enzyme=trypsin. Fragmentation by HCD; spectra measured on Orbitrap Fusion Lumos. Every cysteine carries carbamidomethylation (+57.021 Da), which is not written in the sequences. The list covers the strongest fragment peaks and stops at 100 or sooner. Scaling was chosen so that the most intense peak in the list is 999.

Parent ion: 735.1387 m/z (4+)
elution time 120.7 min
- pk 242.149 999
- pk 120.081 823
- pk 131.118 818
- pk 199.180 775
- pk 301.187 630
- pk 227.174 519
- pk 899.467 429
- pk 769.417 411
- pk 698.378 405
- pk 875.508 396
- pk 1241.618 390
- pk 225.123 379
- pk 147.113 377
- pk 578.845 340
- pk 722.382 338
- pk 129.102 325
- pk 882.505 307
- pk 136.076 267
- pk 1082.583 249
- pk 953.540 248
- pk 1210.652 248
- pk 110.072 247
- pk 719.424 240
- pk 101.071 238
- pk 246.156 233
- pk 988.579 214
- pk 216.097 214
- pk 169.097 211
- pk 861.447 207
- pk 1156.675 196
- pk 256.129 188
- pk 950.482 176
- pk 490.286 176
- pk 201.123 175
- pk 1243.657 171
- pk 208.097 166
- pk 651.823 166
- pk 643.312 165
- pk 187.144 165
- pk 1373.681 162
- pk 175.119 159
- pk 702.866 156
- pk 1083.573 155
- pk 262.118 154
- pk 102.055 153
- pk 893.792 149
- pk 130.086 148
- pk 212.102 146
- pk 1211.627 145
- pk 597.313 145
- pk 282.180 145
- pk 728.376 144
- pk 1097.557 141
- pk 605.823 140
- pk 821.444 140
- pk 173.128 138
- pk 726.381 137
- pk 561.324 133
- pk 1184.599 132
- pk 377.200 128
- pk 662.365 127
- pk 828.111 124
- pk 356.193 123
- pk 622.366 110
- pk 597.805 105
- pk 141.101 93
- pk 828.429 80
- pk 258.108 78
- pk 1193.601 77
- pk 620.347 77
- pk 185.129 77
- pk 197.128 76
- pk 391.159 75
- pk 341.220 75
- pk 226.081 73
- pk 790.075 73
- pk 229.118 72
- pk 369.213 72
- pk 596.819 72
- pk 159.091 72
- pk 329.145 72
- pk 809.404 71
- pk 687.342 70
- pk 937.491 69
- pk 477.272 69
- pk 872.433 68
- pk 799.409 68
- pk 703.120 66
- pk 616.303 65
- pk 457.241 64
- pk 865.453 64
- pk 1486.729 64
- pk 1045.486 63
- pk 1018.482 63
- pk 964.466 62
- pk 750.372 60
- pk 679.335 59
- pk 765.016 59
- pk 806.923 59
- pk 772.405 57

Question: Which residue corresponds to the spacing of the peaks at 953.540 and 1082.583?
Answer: The distance between the peaks is 129.043, which fits the residue mass of glutamate (E), 129.043.

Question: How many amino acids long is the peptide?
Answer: Number of residues: 26.

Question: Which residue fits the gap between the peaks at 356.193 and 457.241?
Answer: The gap equals 101.048 and corresponds to threonine (T), which has a residue mass of 101.048.

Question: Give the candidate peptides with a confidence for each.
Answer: LQNTLNEQRVEFAALQEALAHALTEK
Conf.: 0.99

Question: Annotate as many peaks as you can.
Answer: 147.11 y1, 377.20 y3, 490.29 y4, 561.32 y5, 698.38 y6, 769.42 y7, 882.51 y8, 953.54 y9, 477.27 y9²⁺, 1082.58 y10, 1210.65 y11, 605.82 y11²⁺, 662.37 y12²⁺, 806.92 y15²⁺, 1184.60 y21²⁺, 790.08 y21³⁺, 861.45 y23³⁺, 899.47 y24³⁺, 242.15 b2, 356.19 b3, 457.24 b4, 1097.56 b9, 772.41 b13²⁺, 129.10 y1-H2O, 130.09 y1-NH3, 1193.60 y11-NH3, 596.82 y11-H2O²⁺, 597.31 y11-NH3²⁺, 225.12 b2-NH3, 728.38 b12-NH3²⁺, 799.41 b14-NH3²⁺, 329.15 QEA internal, 101.07 Imm-Q, 102.06 Imm-E, 110.07 Imm-H, 120.08 Imm-F

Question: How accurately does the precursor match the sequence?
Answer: Calc. m/z 735.1412, error -3.4 ppm.

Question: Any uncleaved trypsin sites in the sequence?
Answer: Missed cleavages: 1; C-terminal to R9.

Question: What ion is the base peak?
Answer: The peak at m/z 242.149 comes from b2, that is, the first 2 residues (LQ), charge 1+.

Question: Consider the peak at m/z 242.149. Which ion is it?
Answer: The ion at m/z 242.149 is b2, corresponding to the first 2 residues (LQ), charge 1+.